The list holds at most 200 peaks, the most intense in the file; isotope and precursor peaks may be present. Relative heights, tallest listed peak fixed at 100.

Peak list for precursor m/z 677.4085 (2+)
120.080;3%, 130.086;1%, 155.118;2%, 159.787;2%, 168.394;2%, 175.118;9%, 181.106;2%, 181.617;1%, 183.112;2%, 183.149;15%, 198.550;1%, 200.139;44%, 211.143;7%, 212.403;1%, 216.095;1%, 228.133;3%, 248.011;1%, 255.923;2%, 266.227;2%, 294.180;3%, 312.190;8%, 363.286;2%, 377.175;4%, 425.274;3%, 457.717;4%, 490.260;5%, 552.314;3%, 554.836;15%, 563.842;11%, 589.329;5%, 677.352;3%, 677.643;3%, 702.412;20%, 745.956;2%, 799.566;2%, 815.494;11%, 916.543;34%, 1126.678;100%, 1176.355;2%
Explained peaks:
y1	175.118
y3	377.175
y4	490.260
y5	589.329
y6	702.412
y7	815.494
y8	916.543
y10	1126.678
y10++	563.842
b2	228.133
y10-H2O++	554.836
a2	200.139
int IP-CO	183.149
int IP	211.143
int PLT-H2O	294.180
int PLT	312.190
int IPLT	425.274
Putative IDs: {"NIPLTILVISDR": "confident"}
PTMs: none
Elemental formula: C61H108N16O18
Calculated mass: 1352.8028 Da
Matched intensity: 87%
Bonds covered: 8 of 11
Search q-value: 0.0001
Precursor neutral mass: 1352.802 Da
Residues whose order the peaks leave open: N1-I2, P3-L4, S10-D11

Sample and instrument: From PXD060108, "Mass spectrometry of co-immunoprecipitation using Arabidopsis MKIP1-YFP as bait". Sample source (organism): Arabidopsis thaliana. Soluble leaf proteins immunoprecipitated with anti-YFP µMACS beads; TCA precipitation, microwave trypsin digestion, optional Phoenix cleanup; nanoAcquity C18 90-min gradient, Q Exactive DDA top12 HCD; MaxQuant. Recorded for this sample: strain: Col-0; extract: anti-YFP co-immunoprecipitate. The proteins were cleaved with trypsin. MS used: Q Exactive. Peaks come from MaxQuant's processed lists, in which most multiply charged fragments are given as 1+.